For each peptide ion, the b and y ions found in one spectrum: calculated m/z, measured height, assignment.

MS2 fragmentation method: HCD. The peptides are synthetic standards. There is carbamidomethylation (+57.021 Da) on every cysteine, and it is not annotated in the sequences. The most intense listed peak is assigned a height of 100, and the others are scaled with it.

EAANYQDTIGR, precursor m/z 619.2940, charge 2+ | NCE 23
175.119 / 9 y1,
201.087 / 35 b2,
232.140 / 96 y2,
272.124 / 20 b3,
345.224 / 27 y3,
386.167 / 18 b4,
426.714 / 13 y7^2,
446.272 / 36 y4,
483.736 / 27 y8^2,
519.254 / 47 y9^2,
549.230 / 18 b5,
554.773 / 11 y10^2,
561.299 / 93 y5,
677.289 / 4 b6,
689.358 / 100 y6,
792.316 / 2 b7,
852.421 / 56 y7,
966.464 / 35 y8,
1006.448 / 2 b9,
1037.501 / 24 y9

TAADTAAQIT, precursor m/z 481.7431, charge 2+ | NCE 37
120.066 / 100 y1,
173.092 / 39 b2,
233.150 / 12 y2,
244.129 / 11 b3,
359.156 / 32 b4,
460.204 / 11 b5,
531.241 / 22 b6,
602.278 / 8 b7

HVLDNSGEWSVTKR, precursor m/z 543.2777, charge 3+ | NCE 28
175.119 / 9 y1,
237.135 / 41 b2,
295.685 / 9 y5^2,
333.664 / 5 b6^2,
388.724 / 41 y6^2,
404.262 / 23 y3,
465.246 / 9 b4,
481.756 / 9 y8^2,
503.330 / 27 y4,
525.272 / 5 y9^2,
579.289 / 14 b5,
582.294 / 14 y10^2,
590.362 / 77 y5,
639.807 / 14 y11^2,
666.321 / 9 b6,
696.349 / 100 y12^2,
723.342 / 23 b7,
745.884 / 32 y13^2,
776.441 / 50 y6,
852.385 / 64 b8,
905.484 / 9 y7,
962.505 / 9 y8,
1038.464 / 5 b9

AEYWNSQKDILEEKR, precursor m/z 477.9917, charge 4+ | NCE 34
175.119 / 72 y1,
201.087 / 58 b2,
303.214 / 56 y2,
337.695 / 14 y5^2,
394.237 / 10 y6^2,
432.257 / 38 y3,
451.751 / 7 y7^2,
453.912 / 6 y11^3,
515.798 / 26 y8^2,
515.939 / 7 y12^3,
561.299 / 100 y4,
579.828 / 12 y9^2,
623.344 / 54 y10^2,
674.383 / 74 y5,
680.365 / 100 y11^2,
773.405 / 42 y12^2,
787.467 / 38 y6,
902.494 / 53 y7,
1030.589 / 22 y8,
1158.648 / 7 y9